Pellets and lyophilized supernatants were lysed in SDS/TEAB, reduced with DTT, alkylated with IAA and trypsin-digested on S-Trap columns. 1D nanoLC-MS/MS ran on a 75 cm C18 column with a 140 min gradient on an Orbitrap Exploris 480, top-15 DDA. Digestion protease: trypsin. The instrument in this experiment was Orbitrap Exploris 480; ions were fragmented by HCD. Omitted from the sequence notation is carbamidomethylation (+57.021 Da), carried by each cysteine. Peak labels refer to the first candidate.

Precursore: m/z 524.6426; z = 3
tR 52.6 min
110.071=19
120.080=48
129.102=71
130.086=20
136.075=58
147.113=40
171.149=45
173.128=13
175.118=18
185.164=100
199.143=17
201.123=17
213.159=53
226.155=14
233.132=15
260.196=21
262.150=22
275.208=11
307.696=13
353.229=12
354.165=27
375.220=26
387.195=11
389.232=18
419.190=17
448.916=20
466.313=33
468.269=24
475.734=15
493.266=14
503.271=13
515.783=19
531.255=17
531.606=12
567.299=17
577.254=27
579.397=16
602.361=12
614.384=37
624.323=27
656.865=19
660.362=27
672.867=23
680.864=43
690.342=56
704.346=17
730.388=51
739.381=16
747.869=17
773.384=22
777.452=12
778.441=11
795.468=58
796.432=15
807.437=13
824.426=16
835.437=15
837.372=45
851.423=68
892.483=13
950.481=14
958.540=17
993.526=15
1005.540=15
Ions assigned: 147.113 [y1 +K], 260.196 [y2 +I], 614.384 [y5 +PKE], 307.696 [y5++], 777.452 [y6 +Y], 892.483 [y7 +D], 993.526 [y8 +T], 353.229 [b3 +RPV], 466.313 [b4 +I], 579.397 [b5 +L], 795.468 [b7 +TD], 958.540 [b8 +Y], 656.865 [b11++ +PKE], 129.102 [y1-H2O], 130.086 [y1-NH3], 778.441 [b7-NH3], 136.075 [Imm-Y]
Top candidate: RPVILTDYPKEIK (confidence 99%)
Mods: none | Chemical formula: C73H122N18O20 | Calculated mass: 1570.9083 Da | Matched intensity: 28% | Cleavages seen: 8 of 12 | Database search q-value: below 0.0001 | Neutral mass: 1570.906 Da | Residues whose order the peaks leave open: R1-V3, P9-E11